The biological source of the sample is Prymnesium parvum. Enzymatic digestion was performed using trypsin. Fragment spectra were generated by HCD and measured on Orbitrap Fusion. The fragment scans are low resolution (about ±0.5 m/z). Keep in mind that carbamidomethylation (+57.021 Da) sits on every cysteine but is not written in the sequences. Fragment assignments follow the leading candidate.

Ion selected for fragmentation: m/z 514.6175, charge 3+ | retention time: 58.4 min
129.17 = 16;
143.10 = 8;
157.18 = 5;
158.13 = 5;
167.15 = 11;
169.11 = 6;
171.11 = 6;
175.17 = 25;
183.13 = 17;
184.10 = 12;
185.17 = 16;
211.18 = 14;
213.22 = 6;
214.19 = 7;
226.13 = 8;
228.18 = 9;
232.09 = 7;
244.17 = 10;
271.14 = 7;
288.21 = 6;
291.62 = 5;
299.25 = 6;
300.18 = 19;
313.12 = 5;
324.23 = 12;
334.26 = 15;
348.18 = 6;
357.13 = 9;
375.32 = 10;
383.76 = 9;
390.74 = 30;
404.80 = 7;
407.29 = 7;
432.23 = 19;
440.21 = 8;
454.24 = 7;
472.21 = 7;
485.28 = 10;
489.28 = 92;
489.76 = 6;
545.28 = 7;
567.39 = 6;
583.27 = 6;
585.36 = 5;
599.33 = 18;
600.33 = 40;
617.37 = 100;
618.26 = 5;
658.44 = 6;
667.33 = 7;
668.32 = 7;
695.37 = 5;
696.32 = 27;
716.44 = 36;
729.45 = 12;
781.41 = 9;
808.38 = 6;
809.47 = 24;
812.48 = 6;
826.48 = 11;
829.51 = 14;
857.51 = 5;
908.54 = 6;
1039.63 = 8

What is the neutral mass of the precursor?
1540.831 Da [(m/z − 1.00728) × 3].

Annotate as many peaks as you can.
y1 175.17, y2 288.21, y3 375.32, y4 432.23, y5 489.28, y6 617.37, y7 716.44, y8 829.51, y10 1039.63, b5 600.33, b7 826.48, y1-H2O 157.18, y6-H2O 599.33, y8-NH3 812.48, b4-H2O 485.28, b5-NH3 583.27, b6-H2O 695.37, b6-NH3 696.32, b7-NH3 809.47, b7-H2O^2 404.80, b8-NH3 908.54, b8-H2O^2 454.24, a2 232.09, b3-H2O or b6^2 357.13, y6 isotope 618.26

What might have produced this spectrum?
{"QMDKPILVQGGSLR": "98%"}

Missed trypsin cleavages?
None.

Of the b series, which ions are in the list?
b5 and b7.

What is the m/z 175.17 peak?
m/z 175.17, ion y1, the last residue (R), charge 1+.